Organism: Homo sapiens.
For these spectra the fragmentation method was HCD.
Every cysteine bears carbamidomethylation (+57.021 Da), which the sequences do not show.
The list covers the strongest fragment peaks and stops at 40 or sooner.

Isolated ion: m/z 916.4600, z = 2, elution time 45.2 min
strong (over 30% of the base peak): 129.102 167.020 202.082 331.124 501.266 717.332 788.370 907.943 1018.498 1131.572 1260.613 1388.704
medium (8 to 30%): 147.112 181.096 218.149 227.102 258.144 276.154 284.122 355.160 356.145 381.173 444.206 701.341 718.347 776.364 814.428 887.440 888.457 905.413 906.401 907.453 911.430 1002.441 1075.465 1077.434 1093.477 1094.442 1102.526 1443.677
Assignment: NSEIKELLEEEEIEK (0.99)
Modified residues: none
Precursor error: -2.4 ppm
Precursor neutral mass: 1830.905 Da
Explained peaks: {"331.124": "b3", "1260.613": "y10", "202.082": "b2", "1388.704": "y11", "907.943": "precursor-NH3++", "1018.498": "y8", "1131.572": "y9", "129.102": "y1-H2O", "444.206": "b4", "276.154": "y2", "905.413": "y7", "701.341": "b6", "907.453": "precursor-H2O++", "1443.677": "b12", "776.364": "y6", "814.428": "b7", "147.112": "y1", "258.144": "y2-H2O"}